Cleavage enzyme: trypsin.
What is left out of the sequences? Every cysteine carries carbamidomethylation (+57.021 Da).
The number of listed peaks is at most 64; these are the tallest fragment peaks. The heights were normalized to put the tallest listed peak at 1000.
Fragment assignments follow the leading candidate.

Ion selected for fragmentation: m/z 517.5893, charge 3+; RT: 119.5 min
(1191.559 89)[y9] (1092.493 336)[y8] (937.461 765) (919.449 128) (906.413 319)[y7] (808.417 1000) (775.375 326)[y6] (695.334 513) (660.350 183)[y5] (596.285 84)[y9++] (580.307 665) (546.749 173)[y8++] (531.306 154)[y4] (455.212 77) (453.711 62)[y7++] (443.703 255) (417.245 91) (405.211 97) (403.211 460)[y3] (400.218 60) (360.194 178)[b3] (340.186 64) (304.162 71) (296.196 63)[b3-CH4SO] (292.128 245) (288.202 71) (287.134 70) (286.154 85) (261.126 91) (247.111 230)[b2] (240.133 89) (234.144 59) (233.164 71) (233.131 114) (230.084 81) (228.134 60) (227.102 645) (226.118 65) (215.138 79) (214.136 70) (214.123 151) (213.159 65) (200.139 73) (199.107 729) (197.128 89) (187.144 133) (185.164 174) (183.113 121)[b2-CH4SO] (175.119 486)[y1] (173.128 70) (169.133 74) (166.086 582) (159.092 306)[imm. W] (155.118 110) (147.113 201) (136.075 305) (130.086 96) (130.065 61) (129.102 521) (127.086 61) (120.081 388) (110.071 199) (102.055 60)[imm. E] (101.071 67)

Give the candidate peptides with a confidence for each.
{"VM(ox)LVWMDEKPMR": "99%"}

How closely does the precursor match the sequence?
Computed m/z 517.5891, giving +0.4 ppm error.

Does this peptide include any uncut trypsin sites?
Missed cleavages: none.